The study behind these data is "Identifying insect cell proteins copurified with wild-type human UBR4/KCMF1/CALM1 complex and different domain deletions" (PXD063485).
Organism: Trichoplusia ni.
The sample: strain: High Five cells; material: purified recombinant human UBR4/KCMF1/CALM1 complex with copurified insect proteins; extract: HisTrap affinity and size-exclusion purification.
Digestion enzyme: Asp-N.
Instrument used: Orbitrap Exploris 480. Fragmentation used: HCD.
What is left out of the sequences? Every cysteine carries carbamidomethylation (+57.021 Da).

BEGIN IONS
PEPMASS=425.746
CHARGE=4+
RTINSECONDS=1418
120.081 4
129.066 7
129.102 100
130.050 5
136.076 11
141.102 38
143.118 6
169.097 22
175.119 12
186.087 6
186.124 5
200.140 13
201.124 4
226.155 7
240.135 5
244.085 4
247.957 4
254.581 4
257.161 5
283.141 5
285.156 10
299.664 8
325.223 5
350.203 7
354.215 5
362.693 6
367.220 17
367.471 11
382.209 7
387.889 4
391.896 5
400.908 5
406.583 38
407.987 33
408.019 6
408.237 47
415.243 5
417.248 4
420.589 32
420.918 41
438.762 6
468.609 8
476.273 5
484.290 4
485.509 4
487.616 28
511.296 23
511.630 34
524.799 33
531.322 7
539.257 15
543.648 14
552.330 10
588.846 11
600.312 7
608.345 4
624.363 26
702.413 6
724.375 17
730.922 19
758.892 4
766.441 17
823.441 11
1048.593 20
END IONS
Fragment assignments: y4 539.257, y6 724.375, y6 2+ 362.693, y7 823.441, y8 2+ 476.273, y9 1048.593, y9 2+ 524.799, y9 3+ 350.203, y10 2+ 588.846, y11 2+ 624.363, y13 2+ 702.413, y13 3+ 468.609, y14 2+ 730.922, y14 3+ 487.616, y15 2+ 766.441, y15 3+ 511.296, y16 3+ 543.648, y16 4+ 407.987, b2 169.097, b3 240.135, a2 141.102, int(AGG) 186.087, int(PAGG) 283.141, int(AGGV) 285.156, int(PKV) 325.223, int(PAGGV) 382.209, immonium Y 136.076, y16 4+ 13C 408.237, y15 3+ 13C 511.630
Call: APAGGVAKPKVGKSRNY (confidence 0.99)
Modifications: none; Formula: C75H126N24O21; Explained intensity: 55%